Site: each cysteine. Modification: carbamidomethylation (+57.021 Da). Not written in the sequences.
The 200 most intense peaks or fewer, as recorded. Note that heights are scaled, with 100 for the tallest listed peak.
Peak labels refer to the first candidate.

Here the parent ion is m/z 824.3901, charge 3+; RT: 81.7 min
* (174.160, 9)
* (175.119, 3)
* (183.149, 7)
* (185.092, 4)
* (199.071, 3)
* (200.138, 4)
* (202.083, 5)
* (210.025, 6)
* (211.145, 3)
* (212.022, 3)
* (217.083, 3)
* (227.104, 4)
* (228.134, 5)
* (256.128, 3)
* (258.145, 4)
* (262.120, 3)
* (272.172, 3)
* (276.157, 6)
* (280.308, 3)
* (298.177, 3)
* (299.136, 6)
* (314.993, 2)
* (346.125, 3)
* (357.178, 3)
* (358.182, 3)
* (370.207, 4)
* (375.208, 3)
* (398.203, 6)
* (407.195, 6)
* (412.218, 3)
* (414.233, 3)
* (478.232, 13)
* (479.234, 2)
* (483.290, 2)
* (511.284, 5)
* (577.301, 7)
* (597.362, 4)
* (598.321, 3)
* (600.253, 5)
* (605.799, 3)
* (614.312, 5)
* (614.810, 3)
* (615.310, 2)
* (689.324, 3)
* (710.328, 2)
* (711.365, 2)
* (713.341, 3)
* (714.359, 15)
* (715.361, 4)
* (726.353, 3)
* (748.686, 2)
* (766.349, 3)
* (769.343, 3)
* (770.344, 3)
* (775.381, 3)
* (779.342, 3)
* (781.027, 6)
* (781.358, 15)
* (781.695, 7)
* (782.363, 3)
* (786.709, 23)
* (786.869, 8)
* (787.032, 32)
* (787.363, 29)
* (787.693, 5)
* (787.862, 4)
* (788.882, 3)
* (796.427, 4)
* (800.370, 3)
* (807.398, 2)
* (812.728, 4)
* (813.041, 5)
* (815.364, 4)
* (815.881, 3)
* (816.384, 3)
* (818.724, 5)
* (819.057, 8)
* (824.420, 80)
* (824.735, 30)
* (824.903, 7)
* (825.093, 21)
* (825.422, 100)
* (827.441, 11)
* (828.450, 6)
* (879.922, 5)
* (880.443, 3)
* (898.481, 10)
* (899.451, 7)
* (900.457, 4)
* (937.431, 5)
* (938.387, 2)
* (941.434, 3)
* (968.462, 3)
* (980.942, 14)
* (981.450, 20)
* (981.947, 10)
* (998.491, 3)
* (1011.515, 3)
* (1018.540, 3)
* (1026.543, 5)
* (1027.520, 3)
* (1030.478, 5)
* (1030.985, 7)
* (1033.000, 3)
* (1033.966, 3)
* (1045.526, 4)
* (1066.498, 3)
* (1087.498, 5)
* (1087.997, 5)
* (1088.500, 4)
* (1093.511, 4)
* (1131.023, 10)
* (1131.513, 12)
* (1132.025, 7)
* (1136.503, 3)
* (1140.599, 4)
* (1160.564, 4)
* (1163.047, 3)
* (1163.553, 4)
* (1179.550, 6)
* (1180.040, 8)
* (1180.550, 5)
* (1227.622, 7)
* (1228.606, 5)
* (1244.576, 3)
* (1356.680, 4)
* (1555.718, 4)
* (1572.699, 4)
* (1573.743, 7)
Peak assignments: 276.157: y2 +EK, 407.195: y3 +M, 478.232: y4 +A, 577.301: y5 +V, 714.359: y6 +H, 827.441: y7 +L, 414.233: y7(2+), 898.481: y8 +A, 1026.543: y9 +Q, 1140.599: y10 +N, 1227.622: y11 +S, 614.312: y11(2+), 1356.680: y12 +E, 786.869: y14(2+) +SE, 879.922: y16(2+) +SV, 937.431: y17(2+) +D, 980.942: y18(2+) +S, 1030.478: y19(2+) +V, 1087.498: y20(2+) +N, 1131.023: y21(2+) +S, 1179.550: y22(2+) +P, 211.145: b2 +IP, 298.177: b3 +S, 412.218: b4 +N, 511.284: b5 +V, 598.321: b6 +S, 713.341: b7 +D, 800.370: b8 +S, 899.451: b9 +V, 1244.576: b12 +SEE, 1033.000: b20(2+), 1163.047: b22(2+) +ME, 258.145: y2-H2O, 605.799: y11-NH3(2+), 968.462: b10-H2O, 1555.718: b15-H2O, 183.149: a2, 483.290: a5, 818.724: p-NH3(3+), 185.092: int(PS), 199.071: int(SE-H2O), 202.083: int(SN), 217.083: int(SE), 299.136: int(PSN), 346.125: int(SEE), 398.203: int(PSNV), 479.234: y4 isotope, 614.810: y11(2+) isotope, 615.310: y11(2+) 2nd isotope, 715.361: y6 isotope, 819.057: p-NH3(3+) isotope, 828.450: y7 isotope, 900.457: b9 isotope, 981.450: y18(2+) isotope, 981.947: y18(2+) 2nd isotope, 1030.985: y19(2+) isotope, 1087.997: y20(2+) isotope, 1088.500: y20(2+) 2nd isotope, 1163.553: b22(2+) isotope
Proposed peptide: IPSNVSDSVSEESNQALHVAMEK
Confidence: near certain
Mods: none | Formula: C102H167N29O40S | Monoisotopic mass: 2470.1646 Da | Mass error: -6.5 ppm | Explained intensity: 36% | Bond coverage: 21 of 22 | Measured neutral mass: 2470.148 Da | Order not shown by the fragments: S10-E11

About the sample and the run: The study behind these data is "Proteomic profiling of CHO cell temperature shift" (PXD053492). Source organism: Cricetulus griseus. Cells were lysed in RIPA buffer with sonication, then digested with trypsin by semi-automated SP3. Peptides were separated by nano C18 reversed-phase LC with a 150 min gradient and analysed by Orbitrap DDA (top 20 HCD) in positive mode. The peptides come from proteins digested with trypsin. Spectra were recorded on Orbitrap Eclipse using HCD fragmentation.